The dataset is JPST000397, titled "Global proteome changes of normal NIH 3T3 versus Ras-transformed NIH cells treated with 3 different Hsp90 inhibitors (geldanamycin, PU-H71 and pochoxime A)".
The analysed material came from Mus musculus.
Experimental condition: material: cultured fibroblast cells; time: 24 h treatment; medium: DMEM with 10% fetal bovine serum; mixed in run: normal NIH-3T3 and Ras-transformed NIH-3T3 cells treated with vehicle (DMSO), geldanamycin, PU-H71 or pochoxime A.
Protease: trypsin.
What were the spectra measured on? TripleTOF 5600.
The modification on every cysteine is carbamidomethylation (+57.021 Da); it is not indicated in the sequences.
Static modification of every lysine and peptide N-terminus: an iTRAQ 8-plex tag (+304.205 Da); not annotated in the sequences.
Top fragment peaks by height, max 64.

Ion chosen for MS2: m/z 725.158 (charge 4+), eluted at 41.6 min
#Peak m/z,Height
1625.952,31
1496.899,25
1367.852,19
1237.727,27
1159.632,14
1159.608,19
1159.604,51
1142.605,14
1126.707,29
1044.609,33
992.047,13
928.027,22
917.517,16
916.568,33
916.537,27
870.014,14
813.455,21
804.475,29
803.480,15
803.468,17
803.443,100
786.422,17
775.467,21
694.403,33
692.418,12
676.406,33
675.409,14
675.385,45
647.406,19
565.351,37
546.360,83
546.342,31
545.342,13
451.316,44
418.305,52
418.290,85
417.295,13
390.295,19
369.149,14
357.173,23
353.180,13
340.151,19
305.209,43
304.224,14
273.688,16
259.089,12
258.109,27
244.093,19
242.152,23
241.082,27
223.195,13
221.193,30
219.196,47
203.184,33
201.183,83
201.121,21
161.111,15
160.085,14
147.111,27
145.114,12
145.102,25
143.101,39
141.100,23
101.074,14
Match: LQEQLQDLEELQKENK
Probability correct: 0.99
Mods: only the fixed ones
Calculated mass: 2896.6274 Da
Bond coverage: 14 of 15
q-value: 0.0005
Protein: Nuclear mitotic apparatus protein 1 (Numa1, E9Q7G0)
Position in protein: 1613-1628
Taxon: Mus musculus
Neutral mass: 2896.603 Da
Ion assignments: 418.290 [b1], 546.360 [b2], 451.316 [y1], 565.351 [y2], 694.403 [y3], 1044.609 [b6], 676.406 [y3-H2O], 1625.952 [y8], 804.475 [y8-H2O++], 1126.707 [y4], 916.537 [b5], 1237.727 [y5-NH3], 1496.899 [y7], 813.455 [y8++], 775.467 [a4], 390.295 [a1], 647.406 [a3], 1367.852 [y6], 803.468 [b4], 786.422 [b4-NH3], 1142.605 [b7-NH3], 675.409 [b3], 870.014 [y9++], 1159.632 [b7]